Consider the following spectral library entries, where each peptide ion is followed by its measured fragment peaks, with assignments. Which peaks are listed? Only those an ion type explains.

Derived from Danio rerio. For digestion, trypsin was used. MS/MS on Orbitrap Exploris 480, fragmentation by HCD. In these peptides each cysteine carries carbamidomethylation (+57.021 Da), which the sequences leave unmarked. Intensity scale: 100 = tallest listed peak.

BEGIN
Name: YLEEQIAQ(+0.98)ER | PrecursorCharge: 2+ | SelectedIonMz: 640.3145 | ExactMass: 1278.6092
   m/z (Th) INTENSITY %         ion
===================================
    136.076          99  Y immonium
    175.120          14          y1
    215.140           9 internal LE-CO
    231.098           2 internal EE-CO
    240.097           3 internal EQ-H2O
    241.083           5 internal EE-H2O
    243.134           8 internal LE
    249.160          97          a2
    258.108           5 internal EQ
    259.093           4 internal EE
    277.156          29          b2
    304.162          18          y2
    369.142          10 internal EEQ-H2O
    387.151           5 internal EEQ
    406.198           9          b3
    433.205          11          y3
    486.229           2      y4-H2O
    504.242          39          y4
    535.243           3          b4
    617.327          27          y5
    663.301           2          b5
    728.360           7      y6-NH3
    745.386          29          y6
    856.412           6      y7-H2O
    874.427          48          y7
    985.464          13      y8-H2O
   1003.472         100          y8
   1116.556          15          y9
END
Estimated confidence: very strong

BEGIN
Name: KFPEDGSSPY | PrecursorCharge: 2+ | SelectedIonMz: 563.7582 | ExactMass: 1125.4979
   m/z (Th) INTENSITY %         ion
===================================
    120.081           6  F immonium
    136.076           5  Y immonium
    182.082           5          y1
    272.124           2 internal SSP
    276.173           5          b2
    279.135         100          y2
    342.130           7 internal PED
    366.167           5          y3
    399.151           6 internal PEDG
    416.183           2   b8-NH3 2+
    486.185           7 internal PEDGS
    502.266           2          b4
    573.217          11 internal PEDGSS
    617.290           3          b5
    674.317           3          b6
    743.337           5      b7-H2O
    761.342           5          b7
    820.385          11          a8
    830.368          20      b8-H2O
    848.380          23          b8
    851.343           3          y8
END
Estimated confidence: very strong